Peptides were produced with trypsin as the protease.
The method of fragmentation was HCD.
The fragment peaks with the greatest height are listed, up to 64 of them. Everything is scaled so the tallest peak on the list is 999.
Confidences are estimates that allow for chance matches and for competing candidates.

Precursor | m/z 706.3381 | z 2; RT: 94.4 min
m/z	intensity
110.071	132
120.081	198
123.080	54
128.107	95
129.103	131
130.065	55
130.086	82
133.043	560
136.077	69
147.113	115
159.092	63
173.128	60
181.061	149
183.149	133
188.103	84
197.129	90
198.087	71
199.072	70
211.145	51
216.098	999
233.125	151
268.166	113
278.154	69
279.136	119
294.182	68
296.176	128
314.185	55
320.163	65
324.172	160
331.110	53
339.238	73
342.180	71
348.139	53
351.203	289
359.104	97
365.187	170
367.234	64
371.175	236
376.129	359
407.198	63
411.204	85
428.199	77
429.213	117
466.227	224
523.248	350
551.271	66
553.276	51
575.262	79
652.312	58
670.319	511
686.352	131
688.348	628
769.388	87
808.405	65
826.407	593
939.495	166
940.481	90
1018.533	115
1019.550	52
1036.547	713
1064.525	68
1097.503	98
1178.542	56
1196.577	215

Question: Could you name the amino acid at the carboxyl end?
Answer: Lysine (K).

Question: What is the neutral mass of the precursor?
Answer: 1410.662 Da, which is the difference m/z − 1.00728 multiplied by 2.

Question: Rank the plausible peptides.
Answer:
#1 SQC(cam)PIGVFGN(deam)GFK | very high

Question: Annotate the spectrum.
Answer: 120.081 -> imm F, 129.103 -> y1-H2O, 130.086 -> y1-NH3, 133.043 -> imm C(cam), 147.113 -> y1, 183.149 -> int. PI-CO, 188.103 -> a2, 198.087 -> b2-H2O, 199.072 -> b2-NH3, 211.145 -> int. PI, 216.098 -> b2, 268.166 -> int. PIG, 294.182 -> y2, 351.203 -> y3, 359.104 -> b3-NH3, 367.234 -> int. PIGV, 371.175 -> int. C(cam)PI, 376.129 -> b3, 428.199 -> int. C(cam)PIG, 466.227 -> y4, 523.248 -> y5, 670.319 -> y6, 769.388 -> y7, 826.407 -> y8, 939.495 -> y9, 1036.547 -> y10, 1196.577 -> y11